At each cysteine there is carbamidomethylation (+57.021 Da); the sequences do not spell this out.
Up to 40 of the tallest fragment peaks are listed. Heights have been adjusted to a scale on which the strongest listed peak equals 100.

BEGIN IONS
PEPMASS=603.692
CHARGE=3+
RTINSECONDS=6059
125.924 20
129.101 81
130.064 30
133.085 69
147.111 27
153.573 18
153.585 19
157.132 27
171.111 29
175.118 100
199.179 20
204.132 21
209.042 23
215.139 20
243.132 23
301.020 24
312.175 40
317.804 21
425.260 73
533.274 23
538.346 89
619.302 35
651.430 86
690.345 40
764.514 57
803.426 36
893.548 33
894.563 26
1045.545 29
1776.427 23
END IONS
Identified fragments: {"175.118": "y(1) +R", "312.175": "y(2) +H", "425.260": "y(3) +I", "538.346": "y(4) +I", "651.430": "y(5) +L", "764.514": "y(6) +L", "893.548": "y(7) +E", "690.345": "b(6)", "803.426": "b(7) +I", "1045.545": "b(9) +LE", "157.132": "a(2)", "215.139": "int(LE-CO)", "243.132": "int(LE)"}
Candidates, best first:
1. ALKDFDILELLIIHR: 99%
Molecular formula: C85H141N21O22
Calculated mass: 1808.0560 Da
Backbone bonds with an ion: 9 of 14
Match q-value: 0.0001
Source protein: Molybdopterin synthase catalytic subunit (NITMOv2_1438, A0A0K2GA93)
Protein's organism: Nitrospira moscoviensis
Observed mass: 1808.054 Da
Order taken from the database: A1-D6

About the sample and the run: Sample species: Nitrospira moscoviensis. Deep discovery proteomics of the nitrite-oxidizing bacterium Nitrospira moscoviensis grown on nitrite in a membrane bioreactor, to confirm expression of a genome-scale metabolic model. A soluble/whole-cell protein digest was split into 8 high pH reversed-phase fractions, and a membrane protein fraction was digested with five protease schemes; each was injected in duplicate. Sample details: run type: fraction series; strain: M-1; genome: NZ_CP011801.1; material: cells; medium: NOB mineral salts medium with nitrite; setting: membrane bioreactor, steady state; extract: soluble protein fraction, high pH reversed-phase fractionated; fraction: high pH fraction 7. The proteins were cleaved with trypsin. What were the spectra measured on? Q Exactive.